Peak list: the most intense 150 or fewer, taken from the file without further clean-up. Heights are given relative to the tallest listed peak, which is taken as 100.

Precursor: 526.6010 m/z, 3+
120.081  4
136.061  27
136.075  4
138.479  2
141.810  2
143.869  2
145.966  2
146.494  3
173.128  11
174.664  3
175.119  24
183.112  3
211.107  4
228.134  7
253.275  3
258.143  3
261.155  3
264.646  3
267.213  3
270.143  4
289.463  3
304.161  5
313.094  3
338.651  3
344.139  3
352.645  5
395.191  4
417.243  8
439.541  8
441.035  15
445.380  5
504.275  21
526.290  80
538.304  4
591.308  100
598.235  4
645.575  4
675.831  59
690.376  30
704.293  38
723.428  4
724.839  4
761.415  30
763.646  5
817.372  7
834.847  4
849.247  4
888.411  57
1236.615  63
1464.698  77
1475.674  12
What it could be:
1. LNNPNEIAVSSIER with a sodium ion in place of a proton (+21.982 Da) (unlocalised) [fairly high]
Precursor neutral mass: 1576.781 Da
Assignments:
175.119	y1 +R
304.161	y2 +E
417.243	y3 +I
504.275	y4 +S
591.308	y5 +S
690.376	y6 +V
761.415	y7 +A
1236.615	y11
675.831	y12^2 +N
1464.698	y13 +N
228.134	b2 +LN
704.293	b6
817.372	b7 +I
888.411	b8 +A
211.107	b2-NH3
258.143	internal AVS

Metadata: The sample material stems from Arabidopsis thaliana. Sample conditions: strain: Col-0; extract: anti-YFP co-immunoprecipitate. Digestion: trypsin. The experiment used Q Exactive as its mass spectrometer. The software merged each recognised isotope cluster into one peak at charge 1.